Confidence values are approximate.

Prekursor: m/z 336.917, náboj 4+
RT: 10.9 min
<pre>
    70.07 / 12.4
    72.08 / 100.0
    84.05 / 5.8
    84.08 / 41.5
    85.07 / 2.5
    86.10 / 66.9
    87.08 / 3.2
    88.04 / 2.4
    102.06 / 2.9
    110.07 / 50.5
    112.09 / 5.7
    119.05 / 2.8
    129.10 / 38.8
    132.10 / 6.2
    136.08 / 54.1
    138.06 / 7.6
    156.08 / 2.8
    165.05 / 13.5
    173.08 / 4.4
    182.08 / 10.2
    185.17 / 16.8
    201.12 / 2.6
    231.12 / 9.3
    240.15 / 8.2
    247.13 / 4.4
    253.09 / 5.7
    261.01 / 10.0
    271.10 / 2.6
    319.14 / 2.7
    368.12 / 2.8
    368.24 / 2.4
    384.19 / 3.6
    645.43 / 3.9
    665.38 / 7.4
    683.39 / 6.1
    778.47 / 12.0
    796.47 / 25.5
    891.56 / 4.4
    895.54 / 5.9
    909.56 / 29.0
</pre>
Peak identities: y_1 +Y (182.08) | y_2 +H (319.14) | b_6 (796.47) | b_2-CH4SO (240.15) | b_3-CH4SO (368.24) | internal HD (253.09) | internal HDD (368.12) | imm V (72.08) | imm K-NH3 (84.08) | imm D (88.04) | imm H (110.07) | imm R-NH3 (112.09) | imm Y (136.08)
Peptide: RM[Oxidation]KVKHDDHY
Match confidence: 0.90
Modified residues: oxidation on M2; Monoisotopic mass: 1343.6405 Da; Intensity explained: 52%; Cleavages seen: 3 of 9; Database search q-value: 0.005; Taxon: Homo sapiens; Stretches of unproven order: R1-H6

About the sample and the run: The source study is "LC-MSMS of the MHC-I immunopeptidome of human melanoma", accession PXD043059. The sample is from Homo sapiens. Experimental condition: extract: MHC class I immunoprecipitated peptides. Protease digestion: not performed. Source instrument: orbitrap.